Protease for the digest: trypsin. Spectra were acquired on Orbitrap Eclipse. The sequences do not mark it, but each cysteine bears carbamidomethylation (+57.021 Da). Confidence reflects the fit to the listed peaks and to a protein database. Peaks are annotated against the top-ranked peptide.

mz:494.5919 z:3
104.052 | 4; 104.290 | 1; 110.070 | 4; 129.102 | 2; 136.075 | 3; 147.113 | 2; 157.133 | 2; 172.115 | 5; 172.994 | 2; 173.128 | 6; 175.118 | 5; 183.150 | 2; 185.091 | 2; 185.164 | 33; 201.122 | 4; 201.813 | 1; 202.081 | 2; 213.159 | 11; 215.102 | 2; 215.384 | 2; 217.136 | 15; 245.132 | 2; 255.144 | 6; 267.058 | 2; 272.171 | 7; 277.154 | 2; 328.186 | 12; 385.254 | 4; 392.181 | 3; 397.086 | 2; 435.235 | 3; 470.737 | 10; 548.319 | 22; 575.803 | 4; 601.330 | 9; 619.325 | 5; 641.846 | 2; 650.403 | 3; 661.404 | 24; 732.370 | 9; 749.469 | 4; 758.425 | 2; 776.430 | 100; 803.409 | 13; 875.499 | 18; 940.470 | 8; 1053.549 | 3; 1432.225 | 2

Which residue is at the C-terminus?
Arginine (R)

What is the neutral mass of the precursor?
Take the m/z, subtract 1.00728, multiply what remains by 3, and you get 1480.754 Da.

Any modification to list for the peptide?
No, none.

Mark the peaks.
immonium M: 104.052
immonium H: 110.070
y1: 175.118
a2: 217.136
b2: 245.132
int SPLH: 435.235
y8++: 470.737
y10++: 575.803
y5: 601.330
y11++: 619.325
y6: 732.370
y7: 803.409
y8: 940.470
y9: 1053.549

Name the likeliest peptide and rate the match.
MLSPLHAMPSLER [0.99]
Apparently also in the isolation window: IVDLYIPR/2 at m/z 494.80, with b2 213.159, y2 272.171, b3 328.186, y3 385.254, y4 548.319, y5 661.404, y6 776.430, y7 875.499